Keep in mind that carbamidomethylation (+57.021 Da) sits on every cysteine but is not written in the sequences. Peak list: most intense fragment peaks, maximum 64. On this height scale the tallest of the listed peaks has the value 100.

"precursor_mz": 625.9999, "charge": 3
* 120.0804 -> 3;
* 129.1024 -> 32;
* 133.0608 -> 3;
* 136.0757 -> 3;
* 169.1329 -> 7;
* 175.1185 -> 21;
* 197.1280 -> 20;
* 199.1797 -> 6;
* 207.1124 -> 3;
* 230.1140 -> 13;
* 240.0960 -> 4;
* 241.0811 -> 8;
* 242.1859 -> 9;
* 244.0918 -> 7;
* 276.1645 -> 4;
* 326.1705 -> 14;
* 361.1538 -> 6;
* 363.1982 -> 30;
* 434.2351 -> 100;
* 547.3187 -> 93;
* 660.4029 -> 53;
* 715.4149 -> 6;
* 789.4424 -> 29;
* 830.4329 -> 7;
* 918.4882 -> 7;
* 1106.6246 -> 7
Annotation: y1 at 175.1185, TQ internal at 230.1140, b2 at 242.1859, DQ internal at 244.0918, y2 at 276.1645, TQM internal at 361.1538, y3 at 363.1982, y4 at 434.2351, y5 at 547.3187, y6 at 660.4029, b6 at 715.4149, y7 at 789.4424, y8 at 918.4882
Top candidate: LKTQMLDQEELLASTR
Estimated confidence: very high
Modifications: none; Precursor error: +0.4 ppm; Bond coverage: 10 of 15; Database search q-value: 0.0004; Neutral mass: 1874.978 Da; Stretches of unproven order: L1-K2, T3-L6, D7-Q8

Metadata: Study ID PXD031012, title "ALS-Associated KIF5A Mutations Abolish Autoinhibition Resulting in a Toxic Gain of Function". The sample was obtained from Homo sapiens. Sample details: strain: SK-N-AS; material: cell lysate; genotype: V5-KIF5A wild type; treatment: anti-V5 immunoprecipitation; time: 24 h after transfection; extract: V5 immunoprecipitate eluate; method: nanoLC C18, positive mode, DDA, Q Exactive. Digested with trypsin.